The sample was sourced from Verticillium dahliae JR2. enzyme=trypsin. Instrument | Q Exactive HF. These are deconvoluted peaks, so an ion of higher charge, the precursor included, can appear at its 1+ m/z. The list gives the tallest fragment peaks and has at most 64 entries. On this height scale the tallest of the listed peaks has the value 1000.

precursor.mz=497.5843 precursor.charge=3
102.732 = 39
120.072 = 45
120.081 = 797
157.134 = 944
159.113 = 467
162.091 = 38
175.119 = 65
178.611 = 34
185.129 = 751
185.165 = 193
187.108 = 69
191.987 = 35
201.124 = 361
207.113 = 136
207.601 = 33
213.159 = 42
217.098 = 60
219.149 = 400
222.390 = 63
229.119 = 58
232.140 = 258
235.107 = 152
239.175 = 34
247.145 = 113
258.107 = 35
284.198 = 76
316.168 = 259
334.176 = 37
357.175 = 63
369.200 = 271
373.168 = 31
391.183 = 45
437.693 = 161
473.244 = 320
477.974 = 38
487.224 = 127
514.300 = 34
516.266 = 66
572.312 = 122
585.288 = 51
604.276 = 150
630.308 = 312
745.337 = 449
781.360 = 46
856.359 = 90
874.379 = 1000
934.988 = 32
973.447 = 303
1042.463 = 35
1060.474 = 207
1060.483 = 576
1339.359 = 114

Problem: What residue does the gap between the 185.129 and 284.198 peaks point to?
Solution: The match is valine (V): gap 99.069, residue mass 99.068.

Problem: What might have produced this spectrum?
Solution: ALVFSVEDNFHGR
P(correct): 0.99
Also possible: n/a

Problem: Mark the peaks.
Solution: 120.08 is imm. F | 157.13 is a2 | 159.11 is SV-CO internal | 175.12 is y1 | 185.13 is b2 | 185.17 is LV-CO internal | 187.11 is SV internal | 201.12 is VE-CO internal | 207.11 is FS-CO internal | 213.16 is LV internal | 217.10 is FS-H2O internal | 219.15 is VF-CO internal | 229.12 is VE internal | 232.14 is y2 | 235.11 is FS internal | 247.15 is VF internal | 284.20 is b3 | 316.17 is VFS-H2O internal | 334.18 is VFS internal | 369.20 is y3 | 373.17 is y6++ | 437.69 is y7++ | 487.22 is y8++ | 516.27 is y4 | 604.28 is y10++ | 630.31 is y5 | 745.34 is y6 | 856.36 is y7-H2O | 874.38 is y7 | 973.45 is y8 | 1042.46 is y9-H2O | 1060.48 is y9

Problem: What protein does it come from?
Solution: Ornithine aminotransferase (BJF96_g1823, A0A2J8F4Y4), residues 152 to 164.

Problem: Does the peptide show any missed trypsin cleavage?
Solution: No.